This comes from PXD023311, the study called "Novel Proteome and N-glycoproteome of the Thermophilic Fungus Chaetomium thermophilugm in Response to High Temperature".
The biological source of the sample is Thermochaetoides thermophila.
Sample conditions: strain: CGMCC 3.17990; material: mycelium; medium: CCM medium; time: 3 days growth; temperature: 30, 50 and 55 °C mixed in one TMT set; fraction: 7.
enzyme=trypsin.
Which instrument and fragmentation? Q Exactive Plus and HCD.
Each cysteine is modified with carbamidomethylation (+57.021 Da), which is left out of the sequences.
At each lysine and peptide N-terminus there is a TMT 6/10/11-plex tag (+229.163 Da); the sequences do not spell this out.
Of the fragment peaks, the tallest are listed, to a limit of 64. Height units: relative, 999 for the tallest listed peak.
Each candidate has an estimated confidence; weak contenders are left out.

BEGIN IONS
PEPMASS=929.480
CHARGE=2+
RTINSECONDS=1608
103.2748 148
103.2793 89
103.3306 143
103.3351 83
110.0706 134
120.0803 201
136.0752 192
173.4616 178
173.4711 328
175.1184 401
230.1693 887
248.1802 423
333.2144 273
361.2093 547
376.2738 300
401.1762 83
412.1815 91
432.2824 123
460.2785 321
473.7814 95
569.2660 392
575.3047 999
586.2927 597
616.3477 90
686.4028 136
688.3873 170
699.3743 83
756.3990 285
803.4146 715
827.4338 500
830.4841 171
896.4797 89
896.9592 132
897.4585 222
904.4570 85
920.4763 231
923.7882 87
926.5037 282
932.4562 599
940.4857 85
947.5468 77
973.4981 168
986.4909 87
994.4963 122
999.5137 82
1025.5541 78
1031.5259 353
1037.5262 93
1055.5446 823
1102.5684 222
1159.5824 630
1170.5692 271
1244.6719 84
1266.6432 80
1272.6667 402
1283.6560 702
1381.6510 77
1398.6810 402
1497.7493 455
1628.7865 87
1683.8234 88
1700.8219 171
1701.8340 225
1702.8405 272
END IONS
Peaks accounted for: 175.12 y1 | 586.29 y5 | 699.37 y6 | 756.40 y7 | 827.43 y8 | 926.50 y9 | 1055.54 y10 | 1170.57 y11 | 1283.66 y12 | 1398.68 y13 | 1497.75 y14 | 361.21 b1 | 460.28 b2 | 575.30 b3 | 688.39 b4 | 803.41 b5 | 932.46 b6 | 1031.53 b7 | 1102.57 b8 | 1159.58 b9 | 1272.67 b10 | 401.18 y3-NH3 | 569.27 y5-NH3 | 1037.53 y10-H2O | 1381.65 y13-NH3 | 333.21 a1 | 432.28 a2 | 904.46 a6 | 1244.67 a10 | 920.48 prec-H2O++ | 412.18 int. PANE | 230.17 cleaved tag
Interpretation: MVDLDEVAGIPANER
Match probability: 99%
Could also be: none
Chemical formula: C76[13C]4H133N20[15N]O27S
Monoisotopic mass: 1856.9505 Da
Matched intensity: 71%
Species: Chaetomium thermophilum
Observed mass: 1856.945 Da
Order taken from the database: P11-E14